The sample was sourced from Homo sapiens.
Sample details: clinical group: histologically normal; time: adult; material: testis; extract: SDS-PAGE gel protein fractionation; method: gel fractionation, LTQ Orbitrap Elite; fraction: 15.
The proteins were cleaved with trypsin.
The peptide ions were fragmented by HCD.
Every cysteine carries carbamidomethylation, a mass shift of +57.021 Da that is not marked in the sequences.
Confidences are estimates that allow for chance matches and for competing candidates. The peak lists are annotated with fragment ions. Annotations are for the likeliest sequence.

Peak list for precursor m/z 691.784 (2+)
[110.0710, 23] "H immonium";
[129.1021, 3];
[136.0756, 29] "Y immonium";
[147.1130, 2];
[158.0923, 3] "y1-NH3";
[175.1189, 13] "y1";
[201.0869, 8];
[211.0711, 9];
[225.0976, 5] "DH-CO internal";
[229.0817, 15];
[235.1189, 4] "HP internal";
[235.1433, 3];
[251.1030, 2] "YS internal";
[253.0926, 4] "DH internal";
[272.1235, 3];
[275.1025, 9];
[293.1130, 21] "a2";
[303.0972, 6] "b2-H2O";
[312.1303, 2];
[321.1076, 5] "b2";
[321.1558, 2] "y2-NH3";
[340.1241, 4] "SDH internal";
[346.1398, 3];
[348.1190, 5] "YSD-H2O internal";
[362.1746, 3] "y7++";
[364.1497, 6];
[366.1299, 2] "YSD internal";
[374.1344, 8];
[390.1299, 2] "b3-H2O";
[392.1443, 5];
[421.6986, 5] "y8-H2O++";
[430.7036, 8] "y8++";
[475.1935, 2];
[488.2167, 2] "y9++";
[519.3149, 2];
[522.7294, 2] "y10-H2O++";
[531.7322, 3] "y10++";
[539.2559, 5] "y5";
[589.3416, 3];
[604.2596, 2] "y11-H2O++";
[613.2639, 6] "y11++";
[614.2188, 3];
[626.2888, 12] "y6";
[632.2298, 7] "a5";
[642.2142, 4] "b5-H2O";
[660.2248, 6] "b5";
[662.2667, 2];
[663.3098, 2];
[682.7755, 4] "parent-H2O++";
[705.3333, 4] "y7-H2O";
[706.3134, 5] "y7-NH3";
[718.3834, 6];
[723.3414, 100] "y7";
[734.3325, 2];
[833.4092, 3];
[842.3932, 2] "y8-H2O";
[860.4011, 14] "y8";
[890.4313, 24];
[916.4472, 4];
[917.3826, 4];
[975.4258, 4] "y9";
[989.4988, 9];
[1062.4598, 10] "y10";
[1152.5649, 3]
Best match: [Acetyl]-DYSDHPSGGSYR, secure, 99%
PTMs: acetylation on the N-terminus | Elemental formula: C58H79N17O23 | Intensity explained: 70% | Observed mass: 1381.553 Da